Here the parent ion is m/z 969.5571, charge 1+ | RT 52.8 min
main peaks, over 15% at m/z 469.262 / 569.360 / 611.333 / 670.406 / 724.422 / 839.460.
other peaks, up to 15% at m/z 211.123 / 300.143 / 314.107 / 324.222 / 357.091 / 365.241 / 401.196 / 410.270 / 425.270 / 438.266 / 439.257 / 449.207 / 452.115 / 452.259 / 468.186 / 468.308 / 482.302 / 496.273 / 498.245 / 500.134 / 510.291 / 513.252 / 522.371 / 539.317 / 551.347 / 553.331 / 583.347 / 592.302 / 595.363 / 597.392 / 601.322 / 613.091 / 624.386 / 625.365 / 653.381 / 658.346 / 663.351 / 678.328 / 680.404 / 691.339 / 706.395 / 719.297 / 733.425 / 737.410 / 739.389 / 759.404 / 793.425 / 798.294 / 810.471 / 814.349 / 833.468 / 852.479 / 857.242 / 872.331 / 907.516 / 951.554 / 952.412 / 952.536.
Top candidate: GELTPILVQ
Probability correct: 0.65
Next best: AEVTPLLNL (0.25)
Another sequence also explains some of the peaks.
Observed mass: 968.550 Da
Peaks accounted for (top candidate):
324.222: int. PIL
401.196: b4
425.270: int. LTPI
498.245: b5
569.360: y5
583.347: a6
611.333: b6
653.381: y6-NH3
670.406: y6
706.395: b7-H2O
724.422: b7
951.554: precursor-H2O
952.536: precursor-NH3

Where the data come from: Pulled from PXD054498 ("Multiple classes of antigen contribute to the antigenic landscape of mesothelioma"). The sample is from Homo sapiens. Sample details: material: pleural effusion cells; clinical group: epithelioid malignant pleural mesothelioma; extract: HLA class I peptides (W6/32 immunoprecipitation). Take into account that no protease digestion was applied to these peptides. Mass spectrometer used: Bruker Daltonics timsTOF series.